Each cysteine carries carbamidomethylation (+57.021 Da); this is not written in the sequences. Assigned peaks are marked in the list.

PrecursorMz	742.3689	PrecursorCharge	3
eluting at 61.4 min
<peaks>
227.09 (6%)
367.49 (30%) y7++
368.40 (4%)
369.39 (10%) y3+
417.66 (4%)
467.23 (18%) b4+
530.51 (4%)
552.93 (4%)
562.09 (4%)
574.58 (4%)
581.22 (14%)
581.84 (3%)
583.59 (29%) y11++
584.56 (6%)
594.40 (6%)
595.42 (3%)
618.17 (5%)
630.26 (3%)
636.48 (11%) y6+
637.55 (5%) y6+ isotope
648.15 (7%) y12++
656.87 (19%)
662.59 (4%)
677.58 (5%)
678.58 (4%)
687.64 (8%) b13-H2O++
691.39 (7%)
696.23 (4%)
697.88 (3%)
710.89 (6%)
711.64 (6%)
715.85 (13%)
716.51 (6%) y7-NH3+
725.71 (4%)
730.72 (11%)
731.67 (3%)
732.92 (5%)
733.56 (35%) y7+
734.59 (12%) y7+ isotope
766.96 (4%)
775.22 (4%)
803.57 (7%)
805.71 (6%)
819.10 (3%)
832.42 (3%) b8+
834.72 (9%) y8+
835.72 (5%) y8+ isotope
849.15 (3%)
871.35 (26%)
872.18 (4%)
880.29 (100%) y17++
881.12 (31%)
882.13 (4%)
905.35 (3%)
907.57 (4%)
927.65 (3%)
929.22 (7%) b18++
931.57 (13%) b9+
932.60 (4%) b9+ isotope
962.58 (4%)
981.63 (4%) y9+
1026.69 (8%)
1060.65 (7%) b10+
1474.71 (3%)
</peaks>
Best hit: (pyro)-QEPEPGPNVEPSFTPPAVPPR 0.90
Modified residues: cyclisation to pyroglutamate on the N-terminus; Elemental formula: C101H149N25O32; Calculated monoisotopic mass: 2224.0800 Da; Precursor error: +2.2 ppm; Share of listed intensity explained: 54%; Backbone bonds with an ion: 9 of 20; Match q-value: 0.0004; Measured neutral mass: 2224.085 Da

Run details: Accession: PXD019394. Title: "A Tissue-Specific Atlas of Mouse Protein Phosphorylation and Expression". Species: Mus musculus. Cleavage enzyme: trypsin. Setup: LTQ Orbitrap, CID. Expect fragment mass errors of up to 0.5 m/z.